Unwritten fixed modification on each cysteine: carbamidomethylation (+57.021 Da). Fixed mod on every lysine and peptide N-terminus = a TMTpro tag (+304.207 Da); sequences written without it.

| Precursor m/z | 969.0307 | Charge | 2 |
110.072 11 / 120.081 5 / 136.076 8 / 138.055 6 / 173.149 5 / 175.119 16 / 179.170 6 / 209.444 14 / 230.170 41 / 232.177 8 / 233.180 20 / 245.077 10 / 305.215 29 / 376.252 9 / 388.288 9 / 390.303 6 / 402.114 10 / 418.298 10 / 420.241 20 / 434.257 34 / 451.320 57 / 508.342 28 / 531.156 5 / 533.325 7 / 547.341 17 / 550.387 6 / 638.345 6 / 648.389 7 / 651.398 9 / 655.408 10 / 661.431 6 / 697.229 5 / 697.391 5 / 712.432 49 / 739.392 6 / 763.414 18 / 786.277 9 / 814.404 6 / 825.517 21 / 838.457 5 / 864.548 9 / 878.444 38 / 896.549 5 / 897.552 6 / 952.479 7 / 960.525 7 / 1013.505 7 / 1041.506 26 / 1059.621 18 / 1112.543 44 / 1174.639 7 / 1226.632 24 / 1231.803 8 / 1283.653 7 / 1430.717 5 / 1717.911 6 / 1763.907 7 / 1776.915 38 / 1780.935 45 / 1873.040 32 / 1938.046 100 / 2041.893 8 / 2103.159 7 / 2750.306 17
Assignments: 451.32 -> y1 | 712.43 -> y4 | 1112.54 -> b7 | 878.44 -> b5 | 434.26 -> b1 | 305.22 -> whole tag | 508.34 -> y2 | 1041.51 -> b6 | 825.52 -> y5 | 1059.62 -> y7 | 763.41 -> b4 | 547.34 -> b2 | 655.41 -> y3 | 136.08 -> Imm-Y | 648.39 -> b3 | 1174.64 -> y8 | 960.53 -> precursor-NH3²⁺ | 1013.51 -> a6 | 897.55 -> y6 M+1 | 120.08 -> Imm-F | 896.55 -> y6
Sequence: ELTDDYAIGFGK, probability 99%
Matched intensity: 43% | Cleavages seen: 11 of 11 | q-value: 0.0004 | Protein: Integrin beta (ITGB4, A0A9F2QX09) | Residues: 169-180 | Organism: Python bivittatus

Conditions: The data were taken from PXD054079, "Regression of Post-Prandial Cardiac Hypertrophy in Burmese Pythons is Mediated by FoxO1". Material from Python bivittatus was analysed. Conditions of this sample: material: heart ventricle tissue; mixed: pooled feeding timepoints (TMT multiplex). The proteins underwent trypsin digestion. The measurements were made on Q Exactive HF-X. Where isotope peaks gave a fragment's charge, it was converted to its singly charged m/z.